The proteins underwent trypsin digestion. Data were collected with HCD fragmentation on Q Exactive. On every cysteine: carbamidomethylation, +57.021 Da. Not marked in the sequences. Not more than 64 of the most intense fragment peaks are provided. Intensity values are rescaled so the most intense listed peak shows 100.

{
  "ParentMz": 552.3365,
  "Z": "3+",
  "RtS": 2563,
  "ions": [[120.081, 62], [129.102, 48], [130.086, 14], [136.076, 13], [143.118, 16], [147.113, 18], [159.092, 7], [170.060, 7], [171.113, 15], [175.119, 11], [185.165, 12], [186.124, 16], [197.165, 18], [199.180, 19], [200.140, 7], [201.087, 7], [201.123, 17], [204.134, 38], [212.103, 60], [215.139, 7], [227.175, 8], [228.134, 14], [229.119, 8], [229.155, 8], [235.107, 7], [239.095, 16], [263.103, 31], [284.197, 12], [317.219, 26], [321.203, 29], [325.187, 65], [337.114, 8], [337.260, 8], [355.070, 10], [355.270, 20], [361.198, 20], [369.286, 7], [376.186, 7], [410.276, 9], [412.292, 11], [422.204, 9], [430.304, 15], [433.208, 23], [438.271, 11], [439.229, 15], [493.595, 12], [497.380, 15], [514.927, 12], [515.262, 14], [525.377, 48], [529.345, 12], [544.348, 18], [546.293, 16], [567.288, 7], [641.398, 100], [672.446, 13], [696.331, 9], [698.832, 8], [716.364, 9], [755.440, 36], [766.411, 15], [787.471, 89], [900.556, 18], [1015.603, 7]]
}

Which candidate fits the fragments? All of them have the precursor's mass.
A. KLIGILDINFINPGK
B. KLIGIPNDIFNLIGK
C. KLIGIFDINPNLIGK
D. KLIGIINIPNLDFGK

The answer is C, KLIGIFDINPNLIGK. Match counts for b and y ions: 5 for A, 8 for B, 14 for C and 5 for D.

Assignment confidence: almost certain, 99%
Marked peaks: [(147.113, "y1"), (204.134, "y2"), (317.219, "y3"), (430.304, "y4"), (544.348, "y5"), (641.398, "y6"), (321.203, "y6^2"), (755.440, "y7"), (355.270, "b3"), (412.292, "b4"), (525.377, "b5"), (672.446, "b6"), (787.471, "b7"), (900.556, "b8"), (129.102, "y1-18"), (130.086, "y1-17"), (186.124, "y2-18"), (337.260, "b3-18"), (497.380, "a5"), (143.118, "internal IG-28"), (171.113, "internal IG"), (199.180, "internal LI-28"), (200.140, "internal IN-28"), (201.123, "internal DI-28"), (212.103, "internal NP"), (227.175, "internal LI"), (228.134, "internal IN"), (229.119, "internal DI"), (235.107, "internal FD-28"), (263.103, "internal FD"), (284.197, "internal LIG"), (325.187, "internal INP"), (376.186, "internal IFD"), (433.208, "internal GIFD"), (438.271, "internal PNLI"), (439.229, "internal INPN"), (120.081, "immonium F")]